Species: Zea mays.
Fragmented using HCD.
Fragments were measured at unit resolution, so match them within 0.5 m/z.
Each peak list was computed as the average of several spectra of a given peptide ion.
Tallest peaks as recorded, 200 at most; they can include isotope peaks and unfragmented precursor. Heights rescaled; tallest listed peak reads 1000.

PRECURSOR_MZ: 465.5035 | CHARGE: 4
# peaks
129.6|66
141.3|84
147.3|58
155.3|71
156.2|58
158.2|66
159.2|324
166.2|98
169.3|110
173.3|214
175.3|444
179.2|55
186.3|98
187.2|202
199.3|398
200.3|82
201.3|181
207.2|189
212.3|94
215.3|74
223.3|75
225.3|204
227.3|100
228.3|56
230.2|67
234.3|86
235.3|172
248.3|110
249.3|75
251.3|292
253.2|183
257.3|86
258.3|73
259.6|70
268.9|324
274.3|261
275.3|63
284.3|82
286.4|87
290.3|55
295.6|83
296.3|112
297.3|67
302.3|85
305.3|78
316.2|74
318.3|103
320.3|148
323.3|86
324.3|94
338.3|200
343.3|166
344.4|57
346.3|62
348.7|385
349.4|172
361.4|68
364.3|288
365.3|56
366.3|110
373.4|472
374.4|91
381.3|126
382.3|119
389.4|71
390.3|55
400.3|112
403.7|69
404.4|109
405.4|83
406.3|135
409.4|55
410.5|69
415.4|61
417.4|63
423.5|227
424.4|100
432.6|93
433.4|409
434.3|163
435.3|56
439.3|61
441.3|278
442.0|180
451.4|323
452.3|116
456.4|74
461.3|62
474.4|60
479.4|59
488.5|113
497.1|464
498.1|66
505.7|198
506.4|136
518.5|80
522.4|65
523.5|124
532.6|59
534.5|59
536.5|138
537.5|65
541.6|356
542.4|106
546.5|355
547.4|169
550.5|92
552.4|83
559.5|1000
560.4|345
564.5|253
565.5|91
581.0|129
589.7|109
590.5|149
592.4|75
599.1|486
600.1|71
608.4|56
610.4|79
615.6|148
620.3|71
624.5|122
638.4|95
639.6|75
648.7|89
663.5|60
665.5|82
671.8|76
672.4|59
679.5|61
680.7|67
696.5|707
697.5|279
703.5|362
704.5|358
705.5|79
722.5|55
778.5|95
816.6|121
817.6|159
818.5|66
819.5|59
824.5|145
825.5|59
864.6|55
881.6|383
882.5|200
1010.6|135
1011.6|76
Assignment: ILHSLVDAEGQHWVVR (confident, 99%)
Modified residues: none; Intensity explained: 42%; Backbone bonds with an ion: 14 of 15; Order not shown by the fragments: none
Labelled peaks:
m/z 158.2: y1-NH3
m/z 159.2: imm. W
m/z 175.3: y1
m/z 199.3: a2
m/z 227.3: b2
m/z 257.3: y2-NH3
m/z 274.3: y2
m/z 346.3: b3-H2O
m/z 364.3: b3
m/z 365.3: b3 isotope
m/z 373.4: y3
m/z 374.4: y3 isotope
m/z 433.4: b4-H2O
m/z 434.3: b4-H2O isotope
m/z 451.4: b4
m/z 452.3: b4 isotope
m/z 518.5: b10^2+
m/z 536.5: a5
m/z 541.6: y9^2+
m/z 546.5: b5-H2O
m/z 547.4: b5-H2O isotope
m/z 559.5: y4
m/z 560.4: y4 isotope
m/z 564.5: b5
m/z 565.5: b5 isotope
m/z 599.1: y10^2+
m/z 648.7: y11^2+
m/z 663.5: b6
m/z 679.5: y5-NH3
m/z 696.5: y5
m/z 697.5: y5 isotope
m/z 778.5: b7
m/z 824.5: y6
m/z 825.5: y6 isotope
m/z 881.6: y7
m/z 882.5: y7 isotope
m/z 1010.6: y8
m/z 1011.6: y8 isotope